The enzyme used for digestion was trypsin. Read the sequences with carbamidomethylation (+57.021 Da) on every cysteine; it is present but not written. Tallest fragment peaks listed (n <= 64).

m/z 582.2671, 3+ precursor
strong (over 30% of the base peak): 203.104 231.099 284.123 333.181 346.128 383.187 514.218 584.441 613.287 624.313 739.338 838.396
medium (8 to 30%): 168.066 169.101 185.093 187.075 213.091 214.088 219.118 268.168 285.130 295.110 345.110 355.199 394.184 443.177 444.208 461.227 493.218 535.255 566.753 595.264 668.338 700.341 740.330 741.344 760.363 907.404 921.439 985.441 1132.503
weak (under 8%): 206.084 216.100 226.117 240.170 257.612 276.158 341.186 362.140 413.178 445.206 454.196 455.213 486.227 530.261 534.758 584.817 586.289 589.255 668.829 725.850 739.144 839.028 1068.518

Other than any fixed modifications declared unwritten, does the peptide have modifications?
Yes. The peptide carries the following: oxidation on M8.

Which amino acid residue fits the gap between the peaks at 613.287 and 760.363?
Spacing 147.076 -> phenylalanine (F), residue mass 147.068.

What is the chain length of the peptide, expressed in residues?
Its length is 15 residues.

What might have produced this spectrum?
TEDPAVFM(ox)VDYQGEK (prob. 99%)

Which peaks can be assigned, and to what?
187.075: internal GE, 203.104: a2, 213.091: b2-H2O, 231.099: b2, 268.168: internal PAV, 276.158: y2, 333.181: y3, 346.128: b3, 362.140: internal M(ox)VD, 394.184: internal VFM(ox), 443.177: b4, 444.208: y4-NH3, 461.227: y4, 493.218: y8^2, 514.218: b5, 534.758: y9-CH4SO^2, 535.255: y9-CH4SO^2 iso1, 566.753: y9^2, 595.264: b6-H2O, 613.287: b6, 624.313: y5, 668.338: y12-CH4SO^2, 700.341: y12^2, 739.338: y6, 760.363: b7, 838.396: y7, 907.404: b8, 921.439: y8-CH4SO, 985.441: y8, 1132.503: y9

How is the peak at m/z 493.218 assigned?
What appears at m/z 493.218 is y8^2, namely the last 8 residues (MVDYQGEK), charge 2+.